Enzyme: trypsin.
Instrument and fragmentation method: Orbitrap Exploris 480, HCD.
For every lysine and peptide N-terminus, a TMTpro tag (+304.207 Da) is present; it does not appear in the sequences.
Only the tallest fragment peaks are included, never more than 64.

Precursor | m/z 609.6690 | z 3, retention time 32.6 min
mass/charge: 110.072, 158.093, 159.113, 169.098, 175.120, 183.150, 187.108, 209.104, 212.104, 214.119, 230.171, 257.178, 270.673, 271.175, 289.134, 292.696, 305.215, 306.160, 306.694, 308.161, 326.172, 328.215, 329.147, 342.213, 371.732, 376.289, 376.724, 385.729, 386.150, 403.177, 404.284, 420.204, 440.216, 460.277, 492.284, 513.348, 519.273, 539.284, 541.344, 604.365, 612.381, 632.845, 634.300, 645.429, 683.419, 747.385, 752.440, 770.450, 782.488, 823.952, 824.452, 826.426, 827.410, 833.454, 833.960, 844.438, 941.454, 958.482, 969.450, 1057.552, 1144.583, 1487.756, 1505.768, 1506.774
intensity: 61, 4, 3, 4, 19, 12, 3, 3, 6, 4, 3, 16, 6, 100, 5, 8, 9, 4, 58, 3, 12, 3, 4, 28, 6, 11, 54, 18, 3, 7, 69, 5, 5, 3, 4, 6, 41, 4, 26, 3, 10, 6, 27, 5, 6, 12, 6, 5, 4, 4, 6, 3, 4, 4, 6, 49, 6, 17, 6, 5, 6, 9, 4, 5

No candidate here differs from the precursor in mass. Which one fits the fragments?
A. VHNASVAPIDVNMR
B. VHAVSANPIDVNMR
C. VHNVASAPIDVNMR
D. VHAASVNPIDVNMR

D, that is, VHAASVNPIDVNMR.

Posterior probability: 99%
Explained peaks: imm(H) (110.072), y(1)-NH3 (158.093), int SV-CO (159.113), int SV-H2O (169.098), y(1) (175.120), int SV (187.108), int HA (209.104), int NP (212.104), int VN (214.119), b(2)^2 (271.175), y(2)-NH3 (289.134), intact tag (305.215), y(2) (306.160), b(3)^2 (306.694), int PID (326.172), int DVN (329.147), b(4)^2 (342.213), a(1) (376.289), b(5)-H2O^2 (376.724), b(5)^2 (385.729), y(3)-NH3 (403.177), b(1) (404.284), y(3) (420.204), int NPID (440.216), b(7)^2 (492.284), a(2) (513.348), y(4) (519.273), int PIDVN (539.284), b(2) (541.344), b(3) (612.381), y(5) (634.300), b(4) (683.419), y(6) (747.385), b(5)-H2O (752.440), b(5) (770.450), y(7)-H2O (826.426), y(7)-NH3 (827.410), y(7) (844.438), y(8)-NH3 (941.454), y(8) (958.482), y(9) (1057.552), y(10) (1144.583)